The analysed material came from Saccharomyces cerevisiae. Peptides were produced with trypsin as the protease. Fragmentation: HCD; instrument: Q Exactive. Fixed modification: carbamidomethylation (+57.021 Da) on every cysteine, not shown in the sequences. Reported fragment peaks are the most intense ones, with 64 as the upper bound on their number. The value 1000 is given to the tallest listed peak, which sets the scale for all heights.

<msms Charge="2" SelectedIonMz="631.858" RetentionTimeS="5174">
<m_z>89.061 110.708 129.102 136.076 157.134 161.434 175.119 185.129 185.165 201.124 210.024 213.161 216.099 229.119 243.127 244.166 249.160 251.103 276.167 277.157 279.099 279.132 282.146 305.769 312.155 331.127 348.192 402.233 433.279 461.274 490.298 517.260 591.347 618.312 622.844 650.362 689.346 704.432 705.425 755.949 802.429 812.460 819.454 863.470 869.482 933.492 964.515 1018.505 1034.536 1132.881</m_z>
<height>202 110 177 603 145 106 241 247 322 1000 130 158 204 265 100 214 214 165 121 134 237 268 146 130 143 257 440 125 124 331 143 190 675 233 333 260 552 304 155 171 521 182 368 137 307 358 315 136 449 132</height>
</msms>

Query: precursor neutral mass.
1261.701 Da; that is (m/z − 1.00728) times 2.

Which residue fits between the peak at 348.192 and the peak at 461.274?
The gap comes to 113.082. The residue that fits is leucine or isoleucine (L/I), residue mass 113.084.

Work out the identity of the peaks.
129.102 is y1-H2O | 136.076 is imm(Y) | 157.134 is a2 | 185.129 is b2 | 244.166 is y2 | 348.192 is b3 | 402.233 is y4 | 433.279 is a4 | 461.274 is b4 | 517.260 is y5 | 618.312 is y6 | 622.844 is p-H2O^2 | 689.346 is y7 | 802.429 is y8

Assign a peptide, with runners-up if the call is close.
ALYLIATN(+0.98)GTPK (0.99)

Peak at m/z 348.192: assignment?
At m/z 348.192: b3, corresponding to the first 3 residues (ALY), charge 1+.